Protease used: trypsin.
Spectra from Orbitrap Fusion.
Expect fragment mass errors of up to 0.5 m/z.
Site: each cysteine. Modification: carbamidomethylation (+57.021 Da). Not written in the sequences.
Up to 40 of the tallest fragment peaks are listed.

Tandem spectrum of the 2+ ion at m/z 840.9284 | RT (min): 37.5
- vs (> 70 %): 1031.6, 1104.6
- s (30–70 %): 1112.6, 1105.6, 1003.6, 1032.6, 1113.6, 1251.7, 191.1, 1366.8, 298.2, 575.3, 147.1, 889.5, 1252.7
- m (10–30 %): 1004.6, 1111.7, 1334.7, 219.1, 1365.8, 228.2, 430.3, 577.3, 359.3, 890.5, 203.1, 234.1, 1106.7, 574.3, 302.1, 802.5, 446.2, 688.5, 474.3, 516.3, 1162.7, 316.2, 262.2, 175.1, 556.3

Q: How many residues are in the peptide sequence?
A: A total of 15 residues.

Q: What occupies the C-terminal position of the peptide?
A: K, that is, lysine.

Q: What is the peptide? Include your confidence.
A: DSINFTNSNLTDLVK (confidence 99%)

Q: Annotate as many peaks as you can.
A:
147.1 y1
359.3 y3
474.3 y4
575.3 y5
688.5 y6
802.5 y7
889.5 y8
1003.6 y9
1104.6 y10
1251.7 y11
1365.8 y12
203.1 b2
316.2 b3
430.3 b4
577.3 b5
228.2 y2-18
298.2 b3-18
175.1 a2
890.5 y8 isotope
1004.6 y9 isotope
1105.6 y10 isotope
1252.7 y11 isotope

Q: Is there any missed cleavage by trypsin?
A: Zero missed sites.

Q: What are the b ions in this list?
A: b2, b3, b4 and b5.

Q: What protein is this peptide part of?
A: histidine kinase (Nmar_1076, A9A4J4), residues 387 to 401.

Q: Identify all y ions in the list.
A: y1, y3, y4, y5, y6, y7, y8, y9, y10, y11 and y12.